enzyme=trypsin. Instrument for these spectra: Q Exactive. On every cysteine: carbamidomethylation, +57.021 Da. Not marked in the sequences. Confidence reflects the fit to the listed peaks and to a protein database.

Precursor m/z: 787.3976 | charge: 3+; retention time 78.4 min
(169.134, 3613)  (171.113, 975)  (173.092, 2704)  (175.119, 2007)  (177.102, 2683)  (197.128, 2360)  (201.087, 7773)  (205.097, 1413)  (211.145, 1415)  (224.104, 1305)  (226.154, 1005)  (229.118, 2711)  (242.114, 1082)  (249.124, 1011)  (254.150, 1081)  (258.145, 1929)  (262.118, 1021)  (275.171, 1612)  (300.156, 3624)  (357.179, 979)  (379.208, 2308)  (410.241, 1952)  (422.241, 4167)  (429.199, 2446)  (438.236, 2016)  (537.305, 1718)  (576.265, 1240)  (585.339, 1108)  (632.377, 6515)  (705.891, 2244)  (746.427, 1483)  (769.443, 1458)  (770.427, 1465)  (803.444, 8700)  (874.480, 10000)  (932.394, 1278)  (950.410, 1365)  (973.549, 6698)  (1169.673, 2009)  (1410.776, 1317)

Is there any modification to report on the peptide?
No, none to report.

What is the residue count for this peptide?
The peptide has 23 residues.

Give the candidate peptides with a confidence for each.
AEVEFTDASPSGPVVAGNPLFQK (very high)

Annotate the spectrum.
y2 (275.17); y3 (422.24); y5 (632.38); y6 (746.43); y7 (803.44); y8 (874.48); y9 (973.55); y11 (1169.67); y11 2+ (585.34); y14 (1410.78); y14 2+ (705.89); b2 (201.09); b3 (300.16); b4 (429.20); b5 (576.27); b9 (950.41); y2-NH3 (258.15); b9-H2O (932.39); a2 (173.09); internal-PV-CO (169.13); internal-VA (171.11); internal-PV (197.13); internal-PL (211.15); internal-PSG-H2O (224.10); internal-EV (229.12); internal-PSG (242.11); internal-FT (249.12); internal-GPV (254.15); internal-PSGPV (438.24); internal-PSGPVV (537.31)

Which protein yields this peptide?
Succinyl-diaminopimelate desuccinylase (MXAN_6777, Q1CXH9), residues 274 to 296.

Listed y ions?
y2, y3, y5, y6, y7, y8, y9, y11 and y14.